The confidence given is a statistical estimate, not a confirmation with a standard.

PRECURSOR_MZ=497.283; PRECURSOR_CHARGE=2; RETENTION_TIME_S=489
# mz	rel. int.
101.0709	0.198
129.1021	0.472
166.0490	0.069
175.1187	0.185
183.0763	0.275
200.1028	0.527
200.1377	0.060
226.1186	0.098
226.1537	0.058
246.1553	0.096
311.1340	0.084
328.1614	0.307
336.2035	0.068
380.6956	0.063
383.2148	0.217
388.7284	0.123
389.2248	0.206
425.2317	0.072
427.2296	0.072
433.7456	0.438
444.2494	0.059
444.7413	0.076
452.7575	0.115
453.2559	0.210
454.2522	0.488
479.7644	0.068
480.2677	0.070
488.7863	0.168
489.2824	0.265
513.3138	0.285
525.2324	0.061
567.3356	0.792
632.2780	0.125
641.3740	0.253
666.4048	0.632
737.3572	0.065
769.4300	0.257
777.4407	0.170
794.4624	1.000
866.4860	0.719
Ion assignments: [(101.0709, "imm Q"), (175.1187, "y1"), (183.0763, "b2-NH3"), (200.1028, "b2"), (246.1553, "y2"), (311.1340, "b3-NH3"), (328.1614, "b3"), (383.2148, "y3"), (389.2248, "y7-NH3++"), (427.2296, "b4"), (453.2559, "y8-NH3++"), (454.2522, "y4"), (567.3356, "y5"), (666.4048, "y6"), (777.4407, "y7-NH3"), (794.4624, "y7")]
Candidate peptides:
1. AQQVLAHAR (confidence 99%)
Mods: none
Formula: C42H72N16O12
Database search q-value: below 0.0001
Taxon: Akkermansia muciniphila

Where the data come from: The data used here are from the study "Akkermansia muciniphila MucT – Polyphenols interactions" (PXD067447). Organism: Akkermansia muciniphila ATCC BAA-835. Sample conditions: strain: MucT (ATCC BAA-835); material: cells; medium: basal medium; treatment: vehicle control; time: 12 h. Proteolytic enzyme: trypsin. The instrument in this experiment was Orbitrap Exploris 480; ions were fragmented by HCD.